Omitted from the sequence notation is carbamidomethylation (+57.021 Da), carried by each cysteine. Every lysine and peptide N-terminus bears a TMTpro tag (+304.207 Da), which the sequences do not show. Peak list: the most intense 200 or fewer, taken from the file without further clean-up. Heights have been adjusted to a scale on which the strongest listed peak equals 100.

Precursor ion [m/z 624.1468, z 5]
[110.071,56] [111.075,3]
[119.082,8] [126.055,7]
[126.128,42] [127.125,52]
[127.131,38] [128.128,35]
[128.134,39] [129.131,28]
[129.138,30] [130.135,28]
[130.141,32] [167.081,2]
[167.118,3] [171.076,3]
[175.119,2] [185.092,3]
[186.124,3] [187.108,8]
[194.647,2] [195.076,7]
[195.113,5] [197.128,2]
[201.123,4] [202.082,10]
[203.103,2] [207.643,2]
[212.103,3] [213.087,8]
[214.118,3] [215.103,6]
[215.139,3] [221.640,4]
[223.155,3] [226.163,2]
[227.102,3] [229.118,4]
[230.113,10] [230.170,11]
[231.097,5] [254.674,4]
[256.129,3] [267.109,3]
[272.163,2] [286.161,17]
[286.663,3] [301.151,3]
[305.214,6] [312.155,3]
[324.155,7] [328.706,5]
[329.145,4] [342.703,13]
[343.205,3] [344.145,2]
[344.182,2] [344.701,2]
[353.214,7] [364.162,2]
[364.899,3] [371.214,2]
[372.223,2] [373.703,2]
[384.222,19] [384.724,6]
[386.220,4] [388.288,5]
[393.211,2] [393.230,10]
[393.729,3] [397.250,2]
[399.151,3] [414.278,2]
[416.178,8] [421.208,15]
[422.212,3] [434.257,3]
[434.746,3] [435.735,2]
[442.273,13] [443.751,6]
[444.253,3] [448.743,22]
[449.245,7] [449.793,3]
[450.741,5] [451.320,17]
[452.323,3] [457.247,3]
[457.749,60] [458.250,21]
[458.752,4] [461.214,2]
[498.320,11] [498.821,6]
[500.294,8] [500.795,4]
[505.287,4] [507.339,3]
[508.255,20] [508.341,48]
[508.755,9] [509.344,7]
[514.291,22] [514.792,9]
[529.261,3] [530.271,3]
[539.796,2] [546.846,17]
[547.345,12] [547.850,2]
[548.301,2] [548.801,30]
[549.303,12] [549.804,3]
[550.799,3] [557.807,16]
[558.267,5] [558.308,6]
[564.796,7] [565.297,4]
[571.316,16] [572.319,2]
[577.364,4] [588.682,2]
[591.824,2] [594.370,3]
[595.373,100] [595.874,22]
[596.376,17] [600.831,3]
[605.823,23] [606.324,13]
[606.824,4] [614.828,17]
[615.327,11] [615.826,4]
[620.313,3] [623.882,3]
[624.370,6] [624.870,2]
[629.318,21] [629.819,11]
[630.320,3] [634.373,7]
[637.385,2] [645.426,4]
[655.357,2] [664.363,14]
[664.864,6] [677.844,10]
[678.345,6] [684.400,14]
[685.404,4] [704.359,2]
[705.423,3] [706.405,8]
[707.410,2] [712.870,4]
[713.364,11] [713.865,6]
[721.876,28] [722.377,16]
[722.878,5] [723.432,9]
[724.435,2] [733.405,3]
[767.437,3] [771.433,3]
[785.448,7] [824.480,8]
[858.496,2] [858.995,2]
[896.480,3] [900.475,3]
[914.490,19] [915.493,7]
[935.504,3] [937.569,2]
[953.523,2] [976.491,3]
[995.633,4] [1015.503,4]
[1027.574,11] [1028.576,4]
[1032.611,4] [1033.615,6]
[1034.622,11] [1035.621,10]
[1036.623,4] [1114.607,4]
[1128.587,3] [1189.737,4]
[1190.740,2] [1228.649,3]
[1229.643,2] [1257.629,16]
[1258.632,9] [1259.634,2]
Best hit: ELSHEDLEPPPEHIPPPPRPPK (confidence 99%)
Modified residues: only the fixed ones | Molecular formula: C130[13C]14H224N32[15N]4O40 | Theoretical neutral mass: 3115.6952 Da | Precursor error: +0.8 ppm | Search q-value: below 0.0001 | From protein: Tyrosine-protein phosphatase non-receptor type 1 (PTPN1, P18031) | Residues: 293-314 | Precursor neutral mass: 3115.698 Da | Residues whose order the peaks leave open: L2-S3, P10-I14, P18-R19
Labelled peaks:
451.320	y1
226.163	y1++
645.426	y3
449.793	y5++
995.633	y6
498.320	y6++
546.846	y7++
364.899	y7+++
1189.737	y8
595.373	y8++
397.250	y8+++
434.257	b1
634.373	b3
771.433	b4
386.220	b4++
900.475	b5
450.741	b5++
1015.503	b6
508.255	b6++
1128.587	b7
564.796	b7++
1257.629	b8
629.318	b8++
677.844	b9++
824.480	y12-H2O++
620.313	b8-H2O++
324.155	int(EPP)
364.162	int(PEH)
421.208	int(EPPP)
461.214	int(PPEH)
558.267	int(PPPEH)
110.071	imm(H)
305.214	cleaved tag
126.128	tag reporter
127.125	tag reporter
127.131	tag reporter
128.128	tag reporter
128.134	tag reporter
129.131	tag reporter
129.138	tag reporter
130.135	tag reporter
130.141	tag reporter
111.075	imm(H) M+1
422.212	int(EPPP) M+1
452.323	y1 M+1
498.821	y6++ M+1
508.755	b6++ M+1
547.345	y7++ M+1
547.850	y7++ M+2
565.297	b7++ M+1
595.874	y8++ M+1
596.376	y8++ M+2
629.819	b8++ M+1
630.320	b8++ M+2
678.345	b9++ M+1
1190.740	y8 M+1
1258.632	b8 M+1
1259.634	b8 M+2
Further peaks fit a co-eluting peptide: HELTEISNVDVETQSGK (4+, m/z 624.34): y2 508.341, b2 571.316, b3 684.400, y4 723.432, b4 785.448, b5 914.490, y6 953.523, b6 1027.574, b7 1114.607, b8 1228.649

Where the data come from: In terms of species, the sample is from Homo sapiens. Proteins were digested with trypsin. For these measurements the instrument was Orbitrap Exploris 480 and fragmentation was done by HCD.